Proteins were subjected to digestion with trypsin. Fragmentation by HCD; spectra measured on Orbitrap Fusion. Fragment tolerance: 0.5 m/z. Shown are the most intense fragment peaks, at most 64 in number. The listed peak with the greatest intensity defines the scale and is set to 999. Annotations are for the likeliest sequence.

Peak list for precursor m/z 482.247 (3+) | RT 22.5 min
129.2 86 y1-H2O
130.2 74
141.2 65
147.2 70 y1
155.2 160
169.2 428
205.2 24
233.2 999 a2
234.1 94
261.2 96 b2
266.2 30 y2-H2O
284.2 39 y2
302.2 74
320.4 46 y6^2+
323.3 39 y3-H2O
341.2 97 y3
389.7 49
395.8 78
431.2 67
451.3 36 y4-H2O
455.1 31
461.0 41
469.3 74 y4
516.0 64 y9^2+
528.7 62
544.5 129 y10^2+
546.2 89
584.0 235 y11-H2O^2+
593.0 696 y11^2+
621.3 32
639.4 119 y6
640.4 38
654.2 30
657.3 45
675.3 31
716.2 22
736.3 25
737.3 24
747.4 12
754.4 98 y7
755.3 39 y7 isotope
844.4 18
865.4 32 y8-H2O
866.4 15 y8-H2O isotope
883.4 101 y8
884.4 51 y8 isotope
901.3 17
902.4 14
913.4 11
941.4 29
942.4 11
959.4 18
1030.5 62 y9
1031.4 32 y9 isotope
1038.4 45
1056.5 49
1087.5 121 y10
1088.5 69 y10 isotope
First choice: M(ox)IPGFEDGIKGHK (prob. 0.99)
Modified residues: oxidation on M1
Calculated monoisotopic mass: 1443.7180 Da
Intensity explained: 66%
Precursor neutral mass: 1443.719 Da